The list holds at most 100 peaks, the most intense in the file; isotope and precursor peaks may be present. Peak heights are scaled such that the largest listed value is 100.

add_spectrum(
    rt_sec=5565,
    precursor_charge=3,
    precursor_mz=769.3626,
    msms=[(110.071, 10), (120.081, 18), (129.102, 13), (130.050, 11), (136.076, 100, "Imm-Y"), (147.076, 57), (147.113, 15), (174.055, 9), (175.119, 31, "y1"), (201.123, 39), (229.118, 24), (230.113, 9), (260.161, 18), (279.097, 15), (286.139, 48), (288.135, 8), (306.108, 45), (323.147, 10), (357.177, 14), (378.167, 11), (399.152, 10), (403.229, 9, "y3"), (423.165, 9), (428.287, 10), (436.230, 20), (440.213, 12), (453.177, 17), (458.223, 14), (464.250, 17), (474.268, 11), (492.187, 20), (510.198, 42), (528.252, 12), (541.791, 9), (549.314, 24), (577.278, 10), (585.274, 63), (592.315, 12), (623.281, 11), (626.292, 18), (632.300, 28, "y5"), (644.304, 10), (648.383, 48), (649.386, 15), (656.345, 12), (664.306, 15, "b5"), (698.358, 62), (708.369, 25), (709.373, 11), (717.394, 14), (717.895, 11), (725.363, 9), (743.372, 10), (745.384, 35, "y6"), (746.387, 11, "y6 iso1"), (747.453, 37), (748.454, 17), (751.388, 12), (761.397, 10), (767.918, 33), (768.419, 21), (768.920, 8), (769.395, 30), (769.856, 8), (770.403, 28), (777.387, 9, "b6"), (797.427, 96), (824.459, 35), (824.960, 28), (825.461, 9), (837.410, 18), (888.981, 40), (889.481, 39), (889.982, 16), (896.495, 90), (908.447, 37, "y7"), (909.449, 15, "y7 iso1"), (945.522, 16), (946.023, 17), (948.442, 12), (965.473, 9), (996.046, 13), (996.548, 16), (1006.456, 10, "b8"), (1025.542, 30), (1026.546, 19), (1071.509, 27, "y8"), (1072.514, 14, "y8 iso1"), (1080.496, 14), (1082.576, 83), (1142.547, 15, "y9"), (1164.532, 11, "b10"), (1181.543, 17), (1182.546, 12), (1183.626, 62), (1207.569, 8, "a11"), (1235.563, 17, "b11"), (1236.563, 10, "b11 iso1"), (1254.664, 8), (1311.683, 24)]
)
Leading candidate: SREYQLNDSAAYYLNDLDR (0.99)
Chemical formula: C99H148N28O36
Calculated mass: 2305.0611 Da
Explained intensity: 18%
Cleavages seen: 10 of 18
Species: Bos taurus
Observed mass: 2305.066 Da
Order not shown by the fragments: S1-Q5, N7-D8, S9-A10, N15-D16, L17-D18
Apparently also in the isolation window: GAHGIIVVYDVTDQESFNNVK (3+, m/z 769.05): 147.113 = y1, 323.147 = b4, 436.230 = b5, 474.268 = y4, 549.314 = b6, 648.383 = b7, 708.369 = y6, 747.453 = b8, 837.410 = y7, 965.473 = y8, 1025.542 = b10, 1080.496 = y9, 1181.543 = y10

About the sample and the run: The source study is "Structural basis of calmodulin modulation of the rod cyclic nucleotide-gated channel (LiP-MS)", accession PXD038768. The specimen is from Bos taurus. Limited proteolysis coupled to mass spectrometry (LiP-MS) was used to map structural changes in the rod cyclic nucleotide-gated channel when it binds calmodulin, directly in native bovine rod outer segment membranes. Membrane suspensions were incubated with increasing amounts of calmodulin (0-3 ug) and briefly digested with proteinase K (LiP), or mock-treated with water as trypsin-only controls, in quadruplicates. Experimental condition: material: rod outer segment membranes. The proteins had been digested by trypsin. The spectra come from Orbitrap Exploris 480, and fragmentation was by HCD.